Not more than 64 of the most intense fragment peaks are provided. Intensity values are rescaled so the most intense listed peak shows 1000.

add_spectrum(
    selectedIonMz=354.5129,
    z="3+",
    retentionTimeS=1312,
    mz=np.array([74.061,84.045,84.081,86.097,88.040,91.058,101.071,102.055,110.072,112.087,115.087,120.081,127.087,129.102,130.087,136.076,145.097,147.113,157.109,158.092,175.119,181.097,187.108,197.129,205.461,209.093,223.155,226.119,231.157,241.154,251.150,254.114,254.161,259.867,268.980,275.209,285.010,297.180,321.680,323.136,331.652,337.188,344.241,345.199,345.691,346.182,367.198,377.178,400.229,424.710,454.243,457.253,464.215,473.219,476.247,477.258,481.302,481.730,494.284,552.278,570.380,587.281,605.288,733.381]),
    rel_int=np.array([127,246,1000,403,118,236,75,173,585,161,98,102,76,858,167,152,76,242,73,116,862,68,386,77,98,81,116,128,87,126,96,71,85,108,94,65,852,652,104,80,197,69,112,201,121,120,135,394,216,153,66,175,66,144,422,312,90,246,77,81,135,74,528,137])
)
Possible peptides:
1. VNDKEVSDR | 99%
Formula: C42H72N14O18
Calculated mass: 1060.5149 Da
Mass error: +1.9 ppm
Backbone bonds with an ion: 7 of 8
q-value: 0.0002
Organism: Homo sapiens
Stretches of unproven order: S7-D8
Fragment assignments: 175.119 y1, 377.178 y3, 476.247 y4, 605.288 y5, 733.381 y6, 367.198 y6²⁺, 424.710 y7²⁺, 481.730 y8²⁺, 157.109 y1-H2O, 158.092 y1-NH3, 587.281 y5-H2O, 473.219 y8-NH3²⁺, 84.045 Imm-E-H2O, 84.081 Imm-K-NH3, 88.040 Imm-D, 102.055 Imm-E, 112.087 Imm-R-NH3

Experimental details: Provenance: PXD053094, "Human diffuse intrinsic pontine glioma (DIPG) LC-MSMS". The origin of the sample is Homo sapiens. The study examines how H3.3K27M oncohistones drive CREB5/ID1 expression to sustain stem-like states in diffuse intrinsic pontine glioma cells, and how CREB5 cooperates with BRG1. Flag-tag immunoprecipitation coupled with mass spectrometry was used to identify interaction partners of a Flag-tagged bait, compared with an empty-vector control. The sample: material: anti-Flag immunoprecipitate from whole-cell lysate; extract: Flag affinity pull-down, SDS-PAGE gel bands. Enzyme: trypsin. MS instrument: Q Exactive HF | fragmentation: HCD.